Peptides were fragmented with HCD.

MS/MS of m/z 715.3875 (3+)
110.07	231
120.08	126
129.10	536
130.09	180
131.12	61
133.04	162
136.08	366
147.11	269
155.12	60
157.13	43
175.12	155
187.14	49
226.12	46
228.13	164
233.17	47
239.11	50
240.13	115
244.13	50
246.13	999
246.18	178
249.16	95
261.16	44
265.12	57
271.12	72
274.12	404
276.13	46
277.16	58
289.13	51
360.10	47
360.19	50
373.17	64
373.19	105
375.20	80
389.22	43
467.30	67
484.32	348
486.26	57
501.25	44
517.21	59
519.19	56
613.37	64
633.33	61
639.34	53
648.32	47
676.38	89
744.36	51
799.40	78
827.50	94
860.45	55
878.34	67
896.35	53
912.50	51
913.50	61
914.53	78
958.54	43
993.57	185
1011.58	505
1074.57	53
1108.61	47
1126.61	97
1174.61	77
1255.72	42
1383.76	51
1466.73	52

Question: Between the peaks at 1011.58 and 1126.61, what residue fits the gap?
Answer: The spacing of 115.03 matches aspartate (D), whose residue mass is 115.03.

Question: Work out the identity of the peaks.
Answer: y1+ +R (175.12), y4+ +PVI (484.32), y5+ +E (613.37), y7+ +LT (827.50), y8+ +S (914.53), y9+ +P (1011.58), y10+ +D (1126.61), y12+ +EK (1383.76), b2+ +C[Carbamidomethyl]I (274.12), b3+ +V (373.19), b4+ +Q (501.25), b5+ +F (648.32), y4-NH3+ (467.30), y9-H2O+ (993.57), y10-H2O+ (1108.61), a1+ (133.04), a2+ (246.13), VQ internal (228.13), FL-CO internal (233.17), KD internal (244.13), FL internal (261.16), QF internal (276.13), EKD internal (373.17), VQF internal (375.20), QFL internal (389.22), LEKD internal (486.26), imm(F) (120.08)

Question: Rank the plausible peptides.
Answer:
* C[Carbamidomethyl]IVQFLEKDPSLTEPVIR [99%]

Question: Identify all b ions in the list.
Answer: b2, b3, b4 and b5.